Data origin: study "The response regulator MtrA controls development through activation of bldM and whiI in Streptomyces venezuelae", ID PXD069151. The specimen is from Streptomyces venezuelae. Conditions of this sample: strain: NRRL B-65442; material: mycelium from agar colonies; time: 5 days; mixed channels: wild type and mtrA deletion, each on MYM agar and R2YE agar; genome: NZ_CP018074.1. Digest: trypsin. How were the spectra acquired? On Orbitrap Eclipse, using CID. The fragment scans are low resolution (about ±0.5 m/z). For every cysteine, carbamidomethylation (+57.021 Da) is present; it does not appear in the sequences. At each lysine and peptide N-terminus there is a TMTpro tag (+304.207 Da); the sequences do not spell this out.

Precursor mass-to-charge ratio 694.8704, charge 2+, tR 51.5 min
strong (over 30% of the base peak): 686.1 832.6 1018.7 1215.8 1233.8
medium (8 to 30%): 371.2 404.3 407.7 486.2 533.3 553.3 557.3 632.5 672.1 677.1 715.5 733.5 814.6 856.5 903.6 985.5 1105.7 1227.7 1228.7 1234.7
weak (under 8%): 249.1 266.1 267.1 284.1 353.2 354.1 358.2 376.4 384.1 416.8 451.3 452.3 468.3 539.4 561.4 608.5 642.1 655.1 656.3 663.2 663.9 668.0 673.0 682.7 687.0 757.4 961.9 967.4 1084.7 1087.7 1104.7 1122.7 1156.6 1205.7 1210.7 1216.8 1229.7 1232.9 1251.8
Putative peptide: VEVTVADSQH [99%]
Mods: only the fixed ones
Formula: C53[13C]7H98N14[15N]2O21
Theoretical neutral mass: 1387.7268 Da
Share of listed intensity explained: 75%
Bond coverage: 9 of 9
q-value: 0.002
Neutral mass: 1387.726 Da
Order not shown by the fragments: none
Marked peaks:
| m/z | ion |
|---|---|
| 1233.8 | b9 |
| 686.1 | parent-H2O++ |
| 1018.7 | b7 |
| 1215.8 | b9-H2O |
| 832.6 | b5 |
| 903.6 | b6 |
| 1105.7 | b8 |
| 371.2 | y3 |
| 557.3 | y5 |
| 733.5 | b4 |
| 632.5 | b3 |
| 533.3 | b2 |
| 486.2 | y4 |
| 1234.7 | b9 iso1 |
| 985.5 | y9 |
| 814.6 | b5-H2O |
| 404.3 | b1 |
| 715.5 | b4-H2O |
| 856.5 | y8 |
| 757.4 | y7 |
| 1205.7 | a9 |
| 267.1 | y2-NH3 |
| 1087.7 | b8-H2O |
| 656.3 | y6 |
| 266.1 | y2-H2O |
| 284.1 | y2 |
| 539.4 | y5-H2O |
| 353.2 | y3-H2O |
| 376.4 | a1 |